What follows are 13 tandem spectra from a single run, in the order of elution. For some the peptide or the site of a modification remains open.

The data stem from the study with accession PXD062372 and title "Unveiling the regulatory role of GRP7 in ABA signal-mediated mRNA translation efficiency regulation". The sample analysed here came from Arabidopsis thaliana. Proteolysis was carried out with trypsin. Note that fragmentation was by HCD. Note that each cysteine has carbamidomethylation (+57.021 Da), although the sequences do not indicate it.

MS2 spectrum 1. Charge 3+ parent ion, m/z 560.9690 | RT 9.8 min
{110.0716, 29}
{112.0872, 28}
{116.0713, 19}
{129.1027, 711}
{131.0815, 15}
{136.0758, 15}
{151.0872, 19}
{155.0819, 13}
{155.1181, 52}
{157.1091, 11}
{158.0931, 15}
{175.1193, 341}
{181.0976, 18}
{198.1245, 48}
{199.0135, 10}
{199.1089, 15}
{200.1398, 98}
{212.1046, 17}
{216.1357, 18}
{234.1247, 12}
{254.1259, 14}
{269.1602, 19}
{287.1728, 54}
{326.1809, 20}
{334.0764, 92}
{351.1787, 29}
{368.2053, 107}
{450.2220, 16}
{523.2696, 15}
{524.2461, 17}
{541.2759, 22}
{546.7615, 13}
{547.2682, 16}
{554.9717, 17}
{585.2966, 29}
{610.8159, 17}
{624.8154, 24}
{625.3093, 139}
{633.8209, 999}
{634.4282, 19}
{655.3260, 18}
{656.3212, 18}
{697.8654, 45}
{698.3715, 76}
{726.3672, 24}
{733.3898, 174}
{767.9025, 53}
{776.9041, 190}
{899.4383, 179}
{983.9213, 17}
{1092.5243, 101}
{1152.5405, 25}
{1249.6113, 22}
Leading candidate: KSAKPGGRPFGGPPGDR, probability 0.99
Calculated monoisotopic mass: 1679.8856 Da; Mass error: -0.2 ppm; Share of listed intensity explained: 68%; Bonds covered: 9 of 16; Precursor neutral mass: 1679.885 Da
Fragment ions: 175.1193 y1, 541.2759 y5, 655.3260 y7, 899.4383 y9, 450.2220 y9^2, 585.2966 y12^2, 633.8209 y13^2, 697.8654 y14^2, 733.3898 y15^2, 776.9041 y16^2, 216.1357 b2, 287.1728 b3, 157.1091 y1-H2O, 158.0931 y1-NH3, 523.2696 y5-H2O, 524.2461 y5-NH3, 1249.6113 y13-NH3, 624.8154 y13-H2O^2, 625.3093 y13-NH3^2, 767.9025 y16-H2O^2, 198.1245 b2-H2O, 199.1089 b2-NH3, 269.1602 b3-H2O, 554.9717 p-H2O^3, 155.0819 int(PG), 200.1398 int(AK), 212.1046 int(PGG), 368.2053 int(PGGR), 112.0872 immonium R-NH3, 698.3715 y14^2 M+1

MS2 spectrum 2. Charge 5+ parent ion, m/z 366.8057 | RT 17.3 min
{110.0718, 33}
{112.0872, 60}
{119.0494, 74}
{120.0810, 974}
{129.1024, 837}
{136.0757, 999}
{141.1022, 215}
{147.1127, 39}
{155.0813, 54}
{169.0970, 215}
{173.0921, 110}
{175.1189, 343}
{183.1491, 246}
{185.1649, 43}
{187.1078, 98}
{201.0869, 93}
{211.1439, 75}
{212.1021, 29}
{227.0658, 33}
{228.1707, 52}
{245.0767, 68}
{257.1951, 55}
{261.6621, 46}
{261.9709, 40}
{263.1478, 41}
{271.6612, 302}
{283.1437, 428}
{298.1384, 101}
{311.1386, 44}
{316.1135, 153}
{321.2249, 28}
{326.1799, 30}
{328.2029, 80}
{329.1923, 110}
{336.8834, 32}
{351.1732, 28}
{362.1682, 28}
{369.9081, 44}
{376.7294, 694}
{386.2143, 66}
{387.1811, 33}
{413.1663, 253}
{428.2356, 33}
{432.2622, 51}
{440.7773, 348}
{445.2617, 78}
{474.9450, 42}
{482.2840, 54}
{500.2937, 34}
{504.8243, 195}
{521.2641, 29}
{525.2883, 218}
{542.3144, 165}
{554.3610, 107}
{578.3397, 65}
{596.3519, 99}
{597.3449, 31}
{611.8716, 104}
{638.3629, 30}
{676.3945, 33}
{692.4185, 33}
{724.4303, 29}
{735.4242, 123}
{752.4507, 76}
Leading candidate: FYPAEDVKKPLPNRR, probability 0.99
Calculated monoisotopic mass: 1828.9948 Da; Mass error: -1.5 ppm; Share of listed intensity explained: 79%; Bonds covered: 12 of 14; Precursor neutral mass: 1828.992 Da
Fragment ions: 175.1189 y1, 445.2617 y3, 542.3144 y4, 271.6612 y4^2, 328.2029 y5^2, 752.4507 y6, 376.7294 y6^2, 440.7773 y7^2, 504.8243 y8^2, 336.8834 y8^3, 554.3610 y9^2, 369.9081 y9^3, 611.8716 y10^2, 676.3945 y11^2, 474.9450 y12^3, 311.1386 b2, 428.2356 y3-NH3, 525.2883 y4-NH3, 263.1478 y4-NH3^2, 735.4242 y6-NH3, 432.2622 y7-NH3^2, 283.1437 a2, 141.1022 int(PA-CO), 169.0970 int(PA), 173.0921 int(AE-CO), 183.1491 int(PL-CO), 201.0869 int(AE), 211.1439 int(PL), 212.1021 int(PN), 227.0658 int(ED-H2O), 228.1707 int(VK), 245.0767 int(ED), 257.1951 int(KK), 298.1384 int(PAE), 316.1135 int(AED), 413.1663 int(PAED), 578.3397 int(PLPNR), 112.0872 immonium R-NH3, 120.0810 immonium F, 136.0757 immonium Y

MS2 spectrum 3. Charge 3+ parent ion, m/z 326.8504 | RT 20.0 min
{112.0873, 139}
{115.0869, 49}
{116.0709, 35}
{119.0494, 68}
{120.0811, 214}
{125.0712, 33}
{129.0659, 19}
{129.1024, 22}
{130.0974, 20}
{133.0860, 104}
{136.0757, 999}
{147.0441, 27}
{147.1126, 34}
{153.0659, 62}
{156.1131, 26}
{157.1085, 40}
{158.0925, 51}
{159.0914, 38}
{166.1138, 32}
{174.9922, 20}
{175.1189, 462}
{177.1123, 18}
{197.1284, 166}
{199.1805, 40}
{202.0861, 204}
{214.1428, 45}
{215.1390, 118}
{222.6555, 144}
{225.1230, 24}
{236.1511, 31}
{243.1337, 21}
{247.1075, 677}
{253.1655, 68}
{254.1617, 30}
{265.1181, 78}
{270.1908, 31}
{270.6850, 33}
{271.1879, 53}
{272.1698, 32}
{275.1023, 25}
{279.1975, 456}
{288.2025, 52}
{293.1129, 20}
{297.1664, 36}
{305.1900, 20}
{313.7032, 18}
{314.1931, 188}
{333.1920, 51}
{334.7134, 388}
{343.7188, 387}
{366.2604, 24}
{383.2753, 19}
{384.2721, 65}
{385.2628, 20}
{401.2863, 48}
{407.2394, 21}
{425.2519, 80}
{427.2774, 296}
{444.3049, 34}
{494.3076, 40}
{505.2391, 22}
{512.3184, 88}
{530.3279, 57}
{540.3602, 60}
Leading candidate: EYELLRR, probability 0.99
Calculated monoisotopic mass: 977.5294 Da; Mass error: -0.1 ppm; Share of listed intensity explained: 62%; Bonds covered: 6 of 6; Precursor neutral mass: 977.529 Da
Fragment ions: 175.1189 y1, 166.1138 y2^2, 444.3049 y3, 222.6555 y3^2, 279.1975 y4^2, 343.7188 y5^2, 425.2519 y6^2, 293.1129 b2, 157.1085 y1-H2O, 158.0925 y1-NH3, 314.1931 y2-NH3, 427.2774 y3-NH3, 214.1428 y3-NH3^2, 540.3602 y4-NH3, 270.6850 y4-NH3^2, 334.7134 y5-H2O^2, 275.1023 b2-H2O, 265.1181 a2, 215.1390 int(EL-CO), 225.1230 int(EL-H2O), 243.1337 int(EL), 270.1908 int(LR), 383.2753 int(LLR), 512.3184 int(ELLR), 112.0873 immonium R-NH3, 136.0757 immonium Y

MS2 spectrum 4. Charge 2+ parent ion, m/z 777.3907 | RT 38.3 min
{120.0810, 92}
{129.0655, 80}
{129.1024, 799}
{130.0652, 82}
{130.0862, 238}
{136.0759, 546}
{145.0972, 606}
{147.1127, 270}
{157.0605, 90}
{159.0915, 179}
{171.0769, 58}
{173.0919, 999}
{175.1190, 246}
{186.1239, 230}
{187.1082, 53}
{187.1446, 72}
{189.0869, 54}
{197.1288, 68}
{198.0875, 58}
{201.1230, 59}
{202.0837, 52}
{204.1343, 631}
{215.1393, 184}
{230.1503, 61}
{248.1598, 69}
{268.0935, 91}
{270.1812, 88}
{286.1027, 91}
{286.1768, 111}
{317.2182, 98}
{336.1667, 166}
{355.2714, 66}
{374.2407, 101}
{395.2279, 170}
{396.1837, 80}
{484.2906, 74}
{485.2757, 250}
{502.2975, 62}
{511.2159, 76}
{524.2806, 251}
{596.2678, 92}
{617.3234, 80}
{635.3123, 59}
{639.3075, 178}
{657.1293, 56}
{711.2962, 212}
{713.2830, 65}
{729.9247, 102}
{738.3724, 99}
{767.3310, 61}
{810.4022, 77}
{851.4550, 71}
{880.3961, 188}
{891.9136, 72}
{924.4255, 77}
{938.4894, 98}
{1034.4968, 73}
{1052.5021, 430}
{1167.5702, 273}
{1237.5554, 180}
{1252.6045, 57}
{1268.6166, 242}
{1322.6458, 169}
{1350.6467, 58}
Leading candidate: HCLGGILADDQGLGK, probability 0.90
Calculated monoisotopic mass: 1552.7668 Da; Mass error: +0.0 ppm; Share of listed intensity explained: 30%; Bonds covered: 6 of 14; Precursor neutral mass: 1552.767 Da
Fragment ions: 147.1127 y1, 204.1343 y2, 317.2182 y3, 374.2407 y4, 502.2975 y5, 617.3234 y6, 1237.5554 b12, 1350.6467 b13, 129.1024 y1-H2O, 130.0862 y1-NH3, 186.1239 y2-H2O, 187.1082 y2-NH3, 485.2757 y5-NH3, 1322.6458 a13

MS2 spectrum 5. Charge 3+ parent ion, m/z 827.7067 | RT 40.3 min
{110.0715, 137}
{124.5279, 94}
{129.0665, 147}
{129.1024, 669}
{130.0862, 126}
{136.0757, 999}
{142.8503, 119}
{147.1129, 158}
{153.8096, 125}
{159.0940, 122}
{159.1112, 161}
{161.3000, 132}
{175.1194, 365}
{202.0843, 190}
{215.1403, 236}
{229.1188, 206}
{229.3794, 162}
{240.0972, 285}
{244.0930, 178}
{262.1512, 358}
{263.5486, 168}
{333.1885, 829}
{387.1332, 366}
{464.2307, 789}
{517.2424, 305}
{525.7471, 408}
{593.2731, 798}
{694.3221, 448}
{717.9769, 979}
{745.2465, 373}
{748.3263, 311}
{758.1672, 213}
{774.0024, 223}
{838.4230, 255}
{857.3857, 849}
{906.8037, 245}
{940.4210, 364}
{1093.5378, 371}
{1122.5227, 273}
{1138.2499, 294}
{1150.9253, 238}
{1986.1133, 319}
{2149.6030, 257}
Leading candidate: EYRDTTLNGAVEQM(ox)YTEMASR, probability 0.90
Calculated monoisotopic mass: 2480.0948 Da; Mass error: +1.4 ppm; Share of listed intensity explained: 49%; Bonds covered: 8 of 20; Precursor neutral mass: 2480.098 Da
Fragment ions: 175.1194 y1, 262.1512 y2, 333.1885 y3, 464.2307 y4, 593.2731 y5, 694.3221 y6, 857.3857 y7, 525.7471 b9^2, 940.4210 y8-CH4SO, 748.3263 b6-H2O, 129.0665 int(GA), 215.1403 int(TL), 229.1188 int(VE), 136.0757 immonium Y

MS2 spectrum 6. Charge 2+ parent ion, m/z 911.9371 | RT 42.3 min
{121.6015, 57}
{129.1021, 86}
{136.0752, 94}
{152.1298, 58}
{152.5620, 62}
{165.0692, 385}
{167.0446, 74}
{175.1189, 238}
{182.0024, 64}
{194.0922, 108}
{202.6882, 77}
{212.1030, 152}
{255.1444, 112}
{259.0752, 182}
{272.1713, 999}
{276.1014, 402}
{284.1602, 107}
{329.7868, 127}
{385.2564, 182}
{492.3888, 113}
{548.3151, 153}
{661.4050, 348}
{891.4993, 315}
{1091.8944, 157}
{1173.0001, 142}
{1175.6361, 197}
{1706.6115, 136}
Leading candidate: M(ox)QNEEGQVTELYIPR, probability 0.99
Calculated monoisotopic mass: 1821.8567 Da; Mass error: +1.6 ppm; Share of listed intensity explained: 66%; Bonds covered: 8 of 14; Precursor neutral mass: 1821.860 Da
Fragment ions: 175.1189 y1, 272.1713 y2, 385.2564 y3, 548.3151 y4, 661.4050 y5, 891.4993 y7, 1175.6361 y10, 276.1014 b2, 255.1444 y2-NH3, 212.1030 b2-CH4SO, 259.0752 b2-NH3, 136.0752 immonium Y

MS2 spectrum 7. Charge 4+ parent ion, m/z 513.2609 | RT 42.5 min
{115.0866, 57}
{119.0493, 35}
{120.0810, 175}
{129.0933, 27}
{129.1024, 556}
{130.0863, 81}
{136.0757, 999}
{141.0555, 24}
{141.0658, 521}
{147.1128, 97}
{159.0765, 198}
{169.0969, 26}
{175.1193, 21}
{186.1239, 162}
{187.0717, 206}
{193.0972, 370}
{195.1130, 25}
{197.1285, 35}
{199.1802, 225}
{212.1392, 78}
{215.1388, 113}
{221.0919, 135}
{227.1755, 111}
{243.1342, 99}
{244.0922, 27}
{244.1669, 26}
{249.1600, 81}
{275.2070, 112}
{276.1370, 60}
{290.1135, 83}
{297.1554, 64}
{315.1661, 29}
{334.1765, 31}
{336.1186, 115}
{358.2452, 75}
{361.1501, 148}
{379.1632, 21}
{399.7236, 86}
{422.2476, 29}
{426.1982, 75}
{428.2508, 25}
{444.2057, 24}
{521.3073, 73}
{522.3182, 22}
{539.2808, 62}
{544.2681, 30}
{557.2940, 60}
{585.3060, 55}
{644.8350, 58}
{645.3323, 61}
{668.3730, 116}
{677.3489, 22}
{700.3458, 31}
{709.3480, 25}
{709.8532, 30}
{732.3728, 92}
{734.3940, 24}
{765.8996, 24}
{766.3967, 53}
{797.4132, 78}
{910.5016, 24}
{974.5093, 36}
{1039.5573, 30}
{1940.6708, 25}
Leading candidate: ADGYILEGKELEFYM(ox)KK, probability 0.99
Calculated monoisotopic mass: 2049.0129 Da; Mass error: +0.8 ppm; Share of listed intensity explained: 53%; Bonds covered: 11 of 16; Precursor neutral mass: 2049.014 Da
Fragment ions: 147.1128 y1, 275.2070 y2, 422.2476 y3, 585.3060 y4, 732.3728 y5, 974.5093 y7, 644.8350 y10^2, 709.3480 y11^2, 765.8996 y12^2, 187.0717 b2, 244.0922 b3, 129.1024 y1-H2O, 130.0863 y1-NH3, 358.2452 y3-CH4SO, 521.3073 y4-CH4SO, 668.3730 y5-CH4SO, 910.5016 y7-CH4SO, 700.3458 y11-H2O^2, 159.0765 a2, 297.1554 int(EGK-H2O), 315.1661 int(EGK), 334.1765 int(GYI), 336.1186 int(DGY), 428.2508 int(LEGK), 444.2057 int(EGKE), 120.0810 immonium F, 136.0757 immonium Y, 645.3323 y10^2 M+1, 709.8532 y11^2 M+1

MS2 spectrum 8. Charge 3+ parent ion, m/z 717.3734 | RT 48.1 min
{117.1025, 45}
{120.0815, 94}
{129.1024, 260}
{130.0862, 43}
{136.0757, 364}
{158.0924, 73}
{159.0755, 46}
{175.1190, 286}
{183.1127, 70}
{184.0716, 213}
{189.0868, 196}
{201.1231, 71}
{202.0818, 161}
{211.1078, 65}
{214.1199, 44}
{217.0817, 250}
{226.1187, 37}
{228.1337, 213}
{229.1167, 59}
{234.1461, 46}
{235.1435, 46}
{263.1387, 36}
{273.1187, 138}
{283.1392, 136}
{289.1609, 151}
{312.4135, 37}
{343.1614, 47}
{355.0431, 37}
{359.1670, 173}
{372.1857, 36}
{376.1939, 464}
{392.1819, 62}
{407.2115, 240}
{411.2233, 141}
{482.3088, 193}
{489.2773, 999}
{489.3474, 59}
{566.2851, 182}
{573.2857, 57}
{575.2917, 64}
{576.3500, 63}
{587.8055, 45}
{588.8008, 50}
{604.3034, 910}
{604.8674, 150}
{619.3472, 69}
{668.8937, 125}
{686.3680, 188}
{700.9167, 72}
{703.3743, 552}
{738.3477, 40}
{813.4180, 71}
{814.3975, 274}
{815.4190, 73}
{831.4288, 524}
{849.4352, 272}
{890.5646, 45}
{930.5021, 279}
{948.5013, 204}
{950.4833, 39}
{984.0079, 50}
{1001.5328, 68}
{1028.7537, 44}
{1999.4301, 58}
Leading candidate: SELKDLYVNSAVQVDISGGR, probability 0.99
Calculated monoisotopic mass: 2149.1015 Da; Mass error: -1.5 ppm; Share of listed intensity explained: 79%; Bonds covered: 14 of 19; Precursor neutral mass: 2149.098 Da
Fragment ions: 175.1190 y1, 289.1609 y3, 376.1939 y4, 489.2773 y5, 604.3034 y6, 703.3743 y7, 831.4288 y8, 930.5021 y9, 1001.5328 y10, 217.0817 b2, 573.2857 b5, 686.3680 b6, 849.4352 b7, 948.5013 b8, 575.2917 b10^2, 158.0924 y1-NH3, 359.1670 y4-NH3, 813.4180 y8-H2O, 814.3975 y8-NH3, 407.2115 y8-H2O^2, 566.2851 b10-H2O^2, 189.0868 a2, 159.0755 int(SA), 183.1127 int(IS-H2O), 184.0716 int(NS-H2O), 201.1231 int(IS), 202.0818 int(NS), 214.1199 int(VN), 228.1337 int(VQ), 229.1167 int(DL), 235.1435 int(YV-CO), 263.1387 int(YV), 273.1187 int(NSA), 343.1614 int(QVD), 372.1857 int(VNSA), 392.1819 int(DLY), 136.0757 immonium Y

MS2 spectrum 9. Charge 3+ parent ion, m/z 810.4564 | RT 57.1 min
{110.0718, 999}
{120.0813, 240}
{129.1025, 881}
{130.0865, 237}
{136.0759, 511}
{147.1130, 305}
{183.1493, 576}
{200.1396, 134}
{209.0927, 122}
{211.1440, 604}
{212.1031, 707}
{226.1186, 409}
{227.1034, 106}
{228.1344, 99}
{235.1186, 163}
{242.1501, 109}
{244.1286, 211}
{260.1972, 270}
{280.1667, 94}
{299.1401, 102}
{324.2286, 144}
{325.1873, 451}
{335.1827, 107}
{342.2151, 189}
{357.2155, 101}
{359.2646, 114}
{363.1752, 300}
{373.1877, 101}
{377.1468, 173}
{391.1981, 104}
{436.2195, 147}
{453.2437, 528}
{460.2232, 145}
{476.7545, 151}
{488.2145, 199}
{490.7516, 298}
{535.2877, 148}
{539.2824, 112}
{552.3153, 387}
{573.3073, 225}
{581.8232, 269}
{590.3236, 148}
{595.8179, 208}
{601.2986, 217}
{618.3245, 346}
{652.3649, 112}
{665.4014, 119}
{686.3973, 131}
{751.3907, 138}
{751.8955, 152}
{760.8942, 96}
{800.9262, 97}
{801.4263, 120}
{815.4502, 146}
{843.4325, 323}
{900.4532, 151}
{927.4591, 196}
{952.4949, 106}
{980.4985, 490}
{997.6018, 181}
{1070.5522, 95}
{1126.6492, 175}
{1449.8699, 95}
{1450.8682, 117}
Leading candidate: KDFNLPQHPLIESVPNLQVIK, probability 0.99
Calculated monoisotopic mass: 2428.3478 Da; Mass error: -0.2 ppm; Share of listed intensity explained: 79%; Bonds covered: 12 of 20; Precursor neutral mass: 2428.347 Da
Fragment ions: 147.1130 y1, 260.1972 y2, 359.2646 y3, 997.6018 y9, 1126.6492 y10, 1449.8699 y13, 244.1286 b2, 391.1981 b3, 618.3245 b5, 843.4325 b7, 980.4985 b8, 490.7516 b8^2, 539.2824 b9^2, 595.8179 b10^2, 652.3649 b11^2, 129.1025 y1-H2O, 130.0865 y1-NH3, 226.1186 b2-H2O, 227.1034 b2-NH3, 373.1877 b3-H2O, 488.2145 b4-NH3, 601.2986 b5-NH3, 751.3907 b13-H2O^2, 751.8955 b13-NH3^2, 800.9262 b14-H2O^2, 801.4263 b14-NH3^2, 952.4949 a8, 183.1493 int(LP-CO), 200.1396 int(NL-CO), 211.1440 int(LP), 212.1031 int(PN), 228.1344 int(NL), 235.1186 int(HP), 242.1501 int(LQ), 324.2286 int(PLI), 325.1873 int(NLP), 363.1752 int(PQH), 377.1468 int(DFN), 453.2437 int(NLPQ), 552.3153 int(PNLQV), 665.4014 int(PNLQVI), 686.3973 int(PQHPLI), 110.0718 immonium H, 120.0813 immonium F, 1450.8682 y13 M+1

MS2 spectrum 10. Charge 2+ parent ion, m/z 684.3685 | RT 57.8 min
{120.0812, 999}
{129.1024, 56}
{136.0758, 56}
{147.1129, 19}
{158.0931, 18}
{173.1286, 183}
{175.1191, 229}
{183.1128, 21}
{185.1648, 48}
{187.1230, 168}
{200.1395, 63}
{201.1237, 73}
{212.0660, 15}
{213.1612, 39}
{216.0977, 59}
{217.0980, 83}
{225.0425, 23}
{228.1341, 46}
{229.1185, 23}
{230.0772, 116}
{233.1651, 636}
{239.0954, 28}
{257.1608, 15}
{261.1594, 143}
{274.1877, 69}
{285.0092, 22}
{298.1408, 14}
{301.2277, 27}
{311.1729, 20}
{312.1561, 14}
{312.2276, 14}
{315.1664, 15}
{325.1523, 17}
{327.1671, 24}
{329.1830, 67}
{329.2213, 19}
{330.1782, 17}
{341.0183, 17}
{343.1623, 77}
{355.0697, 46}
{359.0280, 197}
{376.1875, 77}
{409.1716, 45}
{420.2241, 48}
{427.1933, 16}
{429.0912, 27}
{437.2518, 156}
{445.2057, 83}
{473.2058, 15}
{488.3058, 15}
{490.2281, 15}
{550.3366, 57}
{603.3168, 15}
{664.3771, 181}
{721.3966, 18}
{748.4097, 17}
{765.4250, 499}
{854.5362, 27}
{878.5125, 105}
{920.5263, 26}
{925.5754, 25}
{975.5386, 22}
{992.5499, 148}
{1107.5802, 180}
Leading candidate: FLDNLTNIYVR, probability 0.99
Calculated monoisotopic mass: 1366.7245 Da; Mass error: -1.5 ppm; Share of listed intensity explained: 75%; Bonds covered: 9 of 10; Precursor neutral mass: 1366.722 Da
Fragment ions: 175.1191 y1, 274.1877 y2, 437.2518 y3, 550.3366 y4, 664.3771 y5, 765.4250 y6, 878.5125 y7, 992.5499 y8, 1107.5802 y9, 261.1594 b2, 376.1875 b3, 490.2281 b4, 603.3168 b5, 158.0931 y1-NH3, 257.1608 y2-NH3, 420.2241 y3-NH3, 975.5386 y8-NH3, 473.2058 b4-NH3, 233.1651 a2, 200.1395 int(NL-CO), 201.1237 int(LD-CO), 216.0977 int(TN), 228.1341 int(NL), 229.1185 int(LD), 230.0772 int(DN), 311.1729 int(NLT-H2O), 329.1830 int(NLT), 343.1623 int(LDN), 120.0812 immonium F, 136.0758 immonium Y

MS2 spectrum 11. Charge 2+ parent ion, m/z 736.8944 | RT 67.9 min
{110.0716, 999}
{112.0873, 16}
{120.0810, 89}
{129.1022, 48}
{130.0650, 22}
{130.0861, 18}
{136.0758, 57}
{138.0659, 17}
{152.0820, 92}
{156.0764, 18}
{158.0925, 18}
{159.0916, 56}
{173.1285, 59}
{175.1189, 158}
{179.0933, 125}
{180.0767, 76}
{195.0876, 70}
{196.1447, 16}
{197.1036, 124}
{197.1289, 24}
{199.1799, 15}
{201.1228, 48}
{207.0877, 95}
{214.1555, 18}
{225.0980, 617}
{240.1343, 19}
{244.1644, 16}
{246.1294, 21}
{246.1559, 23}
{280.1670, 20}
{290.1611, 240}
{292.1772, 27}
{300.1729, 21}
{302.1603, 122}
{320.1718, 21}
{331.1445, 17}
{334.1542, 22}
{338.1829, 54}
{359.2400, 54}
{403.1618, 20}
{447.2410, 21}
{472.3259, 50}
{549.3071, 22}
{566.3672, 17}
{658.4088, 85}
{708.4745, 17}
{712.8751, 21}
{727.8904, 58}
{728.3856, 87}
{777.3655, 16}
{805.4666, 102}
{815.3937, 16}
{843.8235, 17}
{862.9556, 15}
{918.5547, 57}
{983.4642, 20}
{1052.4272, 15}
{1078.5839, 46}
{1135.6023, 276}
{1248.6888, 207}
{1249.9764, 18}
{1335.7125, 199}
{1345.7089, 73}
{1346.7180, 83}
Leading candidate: HSIGCLFWLLAR, probability 0.99
Calculated monoisotopic mass: 1471.7758 Da; Mass error: -1.1 ppm; Share of listed intensity explained: 72%; Bonds covered: 11 of 11; Precursor neutral mass: 1471.774 Da
Fragment ions: 175.1189 y1, 246.1559 y2, 359.2400 y3, 472.3259 y4, 658.4088 y5, 805.4666 y6, 918.5547 y7, 1078.5839 y8, 1135.6023 y9, 1248.6888 y10, 1335.7125 y11, 225.0980 b2, 338.1829 b3, 815.3937 b7, 158.0925 y1-NH3, 207.0877 b2-H2O, 320.1718 b3-H2O, 983.4642 b8-H2O, 197.1036 a2, 727.8904 p-H2O^2, 728.3856 p-NH3^2, 173.1285 int(SI-CO), 201.1228 int(SI), 300.1729 int(WL), 331.1445 int(IGC), 334.1542 int(FW), 447.2410 int(LFW), 110.0716 immonium H, 112.0873 immonium R-NH3, 120.0810 immonium F, 159.0916 immonium W

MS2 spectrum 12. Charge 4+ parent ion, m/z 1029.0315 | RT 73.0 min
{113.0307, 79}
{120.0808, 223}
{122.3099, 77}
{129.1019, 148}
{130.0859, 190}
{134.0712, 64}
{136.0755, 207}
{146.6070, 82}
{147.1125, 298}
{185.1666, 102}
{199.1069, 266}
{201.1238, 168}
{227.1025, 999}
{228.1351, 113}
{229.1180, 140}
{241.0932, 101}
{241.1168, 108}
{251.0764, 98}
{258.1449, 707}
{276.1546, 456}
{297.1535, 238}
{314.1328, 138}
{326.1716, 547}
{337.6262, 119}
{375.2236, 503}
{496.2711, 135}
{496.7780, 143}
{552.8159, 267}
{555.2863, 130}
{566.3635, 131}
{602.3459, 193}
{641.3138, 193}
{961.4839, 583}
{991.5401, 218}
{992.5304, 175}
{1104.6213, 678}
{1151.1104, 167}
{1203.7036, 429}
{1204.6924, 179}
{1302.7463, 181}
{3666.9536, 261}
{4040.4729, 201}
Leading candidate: LGIRPFSYGLVVQSVYDNGSVFSPEVLDLTEDQLVEK, probability 0.60
Precursor neutral mass: 4112.097 Da
Fragment ions: 147.1125 y1, 276.1546 y2, 375.2236 y3, 961.4839 y8, 991.5401 b9, 496.2711 b9^2, 1104.6213 b10, 552.8159 b10^2, 1203.7036 b11, 602.3459 b11^2, 1302.7463 b12, 129.1019 y1-H2O, 130.0859 y1-NH3, 258.1449 y2-H2O, 199.1069 int(PE-CO), 201.1238 int(EV-CO), 227.1025 int(PE), 228.1351 int(VQ), 229.1180 int(EV), 314.1328 int(SPE), 326.1716 int(PEV), 120.0808 immonium F, 136.0755 immonium Y

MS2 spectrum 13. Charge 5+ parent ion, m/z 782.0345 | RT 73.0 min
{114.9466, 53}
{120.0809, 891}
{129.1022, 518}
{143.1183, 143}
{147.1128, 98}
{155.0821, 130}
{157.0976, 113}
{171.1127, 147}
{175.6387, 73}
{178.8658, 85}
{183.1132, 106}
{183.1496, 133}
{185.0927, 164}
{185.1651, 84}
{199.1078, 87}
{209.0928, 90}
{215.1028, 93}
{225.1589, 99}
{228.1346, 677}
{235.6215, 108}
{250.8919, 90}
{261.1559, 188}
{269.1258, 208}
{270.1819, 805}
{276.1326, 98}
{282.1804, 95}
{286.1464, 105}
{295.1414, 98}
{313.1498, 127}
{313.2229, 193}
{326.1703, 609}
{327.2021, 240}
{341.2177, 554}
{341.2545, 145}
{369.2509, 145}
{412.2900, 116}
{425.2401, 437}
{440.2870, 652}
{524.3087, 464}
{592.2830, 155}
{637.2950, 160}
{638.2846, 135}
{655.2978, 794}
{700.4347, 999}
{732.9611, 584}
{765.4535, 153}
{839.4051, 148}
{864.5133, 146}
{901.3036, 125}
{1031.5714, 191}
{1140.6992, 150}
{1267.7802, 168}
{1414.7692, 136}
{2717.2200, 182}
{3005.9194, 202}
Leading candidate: VGLVAPIDVVVQPGNTGLDPSQTSFFQVLNIPTKINK, probability 0.90
Calculated monoisotopic mass: 3905.1302 Da; Mass error: +1.5 ppm; Share of listed intensity explained: 60%; Bonds covered: 11 of 36; Precursor neutral mass: 3905.136 Da
Fragment ions: 147.1128 y1, 261.1559 y2, 700.4347 y6, 1267.7802 y11, 1031.5714 y18^2, 157.0976 b2, 270.1819 b3, 369.2509 b4, 440.2870 b5, 765.4535 b8, 864.5133 b9, 129.1022 a2, 341.2545 a4, 412.2900 a5, 269.1258 int(PGN), 282.1804 int(API), 295.1414 int(PSQ-H2O), 313.1498 int(PSQ), 326.1703 int(PID), 327.2021 int(VVQ), 341.2177 int(QVL), 425.2401 int(PIDV), 524.3087 int(PIDVV), 120.0809 immonium F